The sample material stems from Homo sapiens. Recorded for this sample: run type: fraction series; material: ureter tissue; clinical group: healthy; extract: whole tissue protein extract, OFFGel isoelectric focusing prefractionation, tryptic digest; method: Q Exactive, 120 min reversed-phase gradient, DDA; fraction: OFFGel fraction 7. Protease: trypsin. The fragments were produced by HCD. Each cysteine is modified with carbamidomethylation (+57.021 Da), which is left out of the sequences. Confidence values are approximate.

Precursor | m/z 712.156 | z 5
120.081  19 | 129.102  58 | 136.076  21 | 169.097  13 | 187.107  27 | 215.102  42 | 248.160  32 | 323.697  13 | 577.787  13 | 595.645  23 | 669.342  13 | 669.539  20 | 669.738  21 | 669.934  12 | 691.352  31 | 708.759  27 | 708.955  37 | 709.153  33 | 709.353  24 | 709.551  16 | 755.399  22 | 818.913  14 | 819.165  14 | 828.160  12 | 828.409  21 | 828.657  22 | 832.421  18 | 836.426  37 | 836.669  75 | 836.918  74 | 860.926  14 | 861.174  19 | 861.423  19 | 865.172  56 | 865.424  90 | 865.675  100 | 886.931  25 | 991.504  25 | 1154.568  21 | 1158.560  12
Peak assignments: 248.160 y2 +TK | 323.697 y5++ +LRE | 991.504 y8 +SEE | 1154.568 y9 +Y | 577.787 y9++ | 691.352 y11++ +NI | 755.399 y12++ +K | 595.645 y14+++ +FQ | 669.342 y27^5 | 215.102 b2 +VD | 1158.560 b10 | 886.931 b15++ | 129.102 y1-H2O | 187.107 a2 | 708.759 precursor-NH3^5 | 120.081 imm F | 136.076 imm Y | 669.539 y27^5 13C | 669.738 y27^5 13C2 | 669.934 y27^5 13C3 | 708.955 precursor-NH3^5 13C | 709.153 precursor-NH3^5 13C2 | 709.353 precursor-NH3^5 13C3
Possible identities: {"VDAENRLQTMKEELDFQKNIYSEELRETK": "90%"}
PTMs: none; Monoisotopic mass: 3555.7515 Da; Matched intensity: 48%; Cleavages seen: 9 of 28; Protein match: Prelamin-A/C (LMNA, P02545); Residues: 191-219; Species: Homo sapiens; Order taken from the database: V1-D2, A3-M10, K11-D15, F16-Q17, N19-I20, S22-E24, L25-E27, T28-K29